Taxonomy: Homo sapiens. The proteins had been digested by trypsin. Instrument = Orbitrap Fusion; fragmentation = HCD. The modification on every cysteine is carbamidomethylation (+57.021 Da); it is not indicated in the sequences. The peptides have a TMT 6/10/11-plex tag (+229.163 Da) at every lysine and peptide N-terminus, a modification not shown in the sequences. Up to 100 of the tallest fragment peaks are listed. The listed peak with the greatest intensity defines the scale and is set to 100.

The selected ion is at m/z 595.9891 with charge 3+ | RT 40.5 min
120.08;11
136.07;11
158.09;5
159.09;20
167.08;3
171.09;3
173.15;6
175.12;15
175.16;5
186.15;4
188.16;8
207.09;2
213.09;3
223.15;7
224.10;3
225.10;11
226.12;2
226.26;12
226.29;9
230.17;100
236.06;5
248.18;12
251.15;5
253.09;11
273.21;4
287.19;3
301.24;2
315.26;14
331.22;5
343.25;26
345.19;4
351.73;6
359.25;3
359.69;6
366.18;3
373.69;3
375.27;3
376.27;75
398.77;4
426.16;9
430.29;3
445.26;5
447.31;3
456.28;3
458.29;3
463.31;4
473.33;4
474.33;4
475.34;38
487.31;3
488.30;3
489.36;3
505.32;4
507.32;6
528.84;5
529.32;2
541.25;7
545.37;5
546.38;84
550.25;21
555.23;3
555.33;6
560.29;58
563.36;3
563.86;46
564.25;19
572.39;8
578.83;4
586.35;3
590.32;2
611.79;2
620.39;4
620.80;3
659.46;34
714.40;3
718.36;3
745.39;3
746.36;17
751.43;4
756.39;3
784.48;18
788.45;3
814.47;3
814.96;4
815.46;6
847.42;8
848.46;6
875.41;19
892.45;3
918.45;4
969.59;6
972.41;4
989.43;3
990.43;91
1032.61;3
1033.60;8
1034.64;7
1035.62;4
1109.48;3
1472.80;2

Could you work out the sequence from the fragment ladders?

In neutral form, the 3+ precursor at m/z 595.9891 has a mass of 1784.945 Da.

The y series goes from the C-terminus, and its starting value is water plus a proton (19.018):
y1 376.27: +357.25 = K(+229.16)
y2 475.34: +99.07 = V
y3 546.38: +71.04 = A
y4 659.46: +113.08 = L/I
How far from the last y ion to MH+? 1126.49 = an unresolved gap

With a proton (1.007) as the starting point, the b ladder from the N-terminus reads:
b1 331.22: +330.21 = T with the terminal +229.16
b2 445.26: +114.04 = N
b3 560.29: +115.03 = D
b4 746.36: +186.07 = W
b5 875.41: +129.05 = E
b6 990.43: +115.02 = D

Between the cleavages of b 990.43 and y 659.46, by the precursor mass: 137.07 = H

Peptide match TNDWEDHLAVK; calc. mass 1784.946 Da. The ladders do not distinguish L from I.

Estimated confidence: 99%
Peak annotations:
376.27 → y1+
475.34 → y2+
546.38 → y3+
659.46 → y4+
398.77 → y5++
456.28 → y6++
331.22 → b1+
445.26 → b2+
560.29 → b3+
746.36 → b4+
875.41 → b5+
990.43 → b6+
564.25 → b7++
359.25 → y1-NH3+
1109.48 → b7-H2O+
611.79 → b8-H2O++
847.42 → a5+
223.15 → internal HL-CO
225.10 → internal DH-CO
251.15 → internal HL
253.09 → internal DH
366.18 → internal DHL
159.09 → imm(W)
230.17 → tag ion